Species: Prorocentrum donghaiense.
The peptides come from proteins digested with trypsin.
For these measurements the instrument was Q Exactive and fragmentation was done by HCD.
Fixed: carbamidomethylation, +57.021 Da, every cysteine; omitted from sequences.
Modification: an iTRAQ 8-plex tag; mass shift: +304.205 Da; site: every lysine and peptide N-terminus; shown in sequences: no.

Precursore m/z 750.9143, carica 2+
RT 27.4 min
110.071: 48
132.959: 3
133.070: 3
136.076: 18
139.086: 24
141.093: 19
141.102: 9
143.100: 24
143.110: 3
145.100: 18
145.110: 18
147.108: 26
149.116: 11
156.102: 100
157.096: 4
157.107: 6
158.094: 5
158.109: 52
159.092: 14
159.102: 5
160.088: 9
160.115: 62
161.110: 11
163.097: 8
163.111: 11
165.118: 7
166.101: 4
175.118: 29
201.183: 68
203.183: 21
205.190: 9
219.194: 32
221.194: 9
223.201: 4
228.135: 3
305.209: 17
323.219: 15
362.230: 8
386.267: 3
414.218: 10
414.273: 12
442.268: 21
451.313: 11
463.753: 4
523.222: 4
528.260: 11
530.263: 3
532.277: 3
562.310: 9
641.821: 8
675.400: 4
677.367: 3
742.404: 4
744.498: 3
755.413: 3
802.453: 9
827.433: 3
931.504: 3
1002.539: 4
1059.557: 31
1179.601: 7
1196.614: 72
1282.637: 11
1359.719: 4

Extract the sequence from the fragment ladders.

The 2+ precursor ion, m/z 750.9143, has neutral mass 1499.814 Da.

From the C-terminus, the y series, with water plus one proton (19.018) as its origin:
y1 175.118: +156.100 = R
y(n) 802.453: +627.335 = residues not identified by this step
y(n) 931.504: +129.051 = E
y(n) 1002.539: +71.035 = A
y(n) 1059.557: +57.018 = G
Delta mass, final y ion to intact peptide (MH+): 441.26 = H with the terminal +304.21

Start at 1.007 (a proton) and follow the b series from the N-terminus:
b1 442.268: +441.261 = H with the terminal +304.21
b(n) 827.433: +385.165 = residues not identified by this step

Given the precursor mass, the b ion at 827.433 and the y ion at 802.453 break bonds that are 128.06 apart: Q
Given the precursor mass, the b ion at 827.433 and the y ion at 175.118 break bonds that are 499.28 apart: residues not identified by this step

So far the sequence reads HGAEQ[499.28]R, with masses in place of the unread parts.

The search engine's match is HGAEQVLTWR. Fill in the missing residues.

- VLTW: calculated 499.279, observed 499.28
The peptide's calculated mass is 1499.815 Da.

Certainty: confident, 99%
Assignments: 175.118: y1; 802.453: y6; 931.504: y7; 1002.539: y8; 1059.557: y9; 442.268: b1; 827.433: b5; 414.218: b5²⁺; 463.753: b6²⁺; 157.107: y1-H2O; 158.094: y1-NH3; 562.310: b8-NH3²⁺; 414.273: a1; 742.404: p-NH3²⁺; 110.071: immonium H; 159.092: immonium W